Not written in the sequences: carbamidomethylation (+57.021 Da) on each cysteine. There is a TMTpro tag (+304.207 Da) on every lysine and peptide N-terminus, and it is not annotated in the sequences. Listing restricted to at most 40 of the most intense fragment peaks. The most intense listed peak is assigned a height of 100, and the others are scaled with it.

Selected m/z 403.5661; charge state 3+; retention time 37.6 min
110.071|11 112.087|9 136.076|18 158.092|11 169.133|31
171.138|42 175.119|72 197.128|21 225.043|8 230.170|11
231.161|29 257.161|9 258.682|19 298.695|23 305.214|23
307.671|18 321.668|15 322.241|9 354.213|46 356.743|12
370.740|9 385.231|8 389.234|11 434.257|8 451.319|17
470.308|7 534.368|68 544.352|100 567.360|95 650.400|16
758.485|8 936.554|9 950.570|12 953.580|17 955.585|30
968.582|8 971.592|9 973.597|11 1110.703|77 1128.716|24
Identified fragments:
y1 175.119
y4 470.308
y5 567.360
b1^2 231.161
b2^2 321.668
y1-17 158.092
y2-17 257.161
y3-17 354.213
y6-98 650.400
b2-98 544.352
b4-98^2 370.740
internal PV-28 169.133
internal PV 197.128
immonium R-17 112.087
whole tag 305.214
Assignment: RT(ph)PVPVR
Reliability: 99%
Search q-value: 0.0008
Protein's organism: Mus musculus
Observed mass: 1207.676 Da
Order not fixed by the main ion series: V4-V6

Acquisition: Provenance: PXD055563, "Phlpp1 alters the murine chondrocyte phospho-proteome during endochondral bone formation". Organism: Mus musculus. Conditions of this sample: material: chondrocytes; extract: phosphopeptide enriched (Fe-NTA); fraction: 04. The proteins had been digested by trypsin. The instrument used was Orbitrap Fusion Lumos.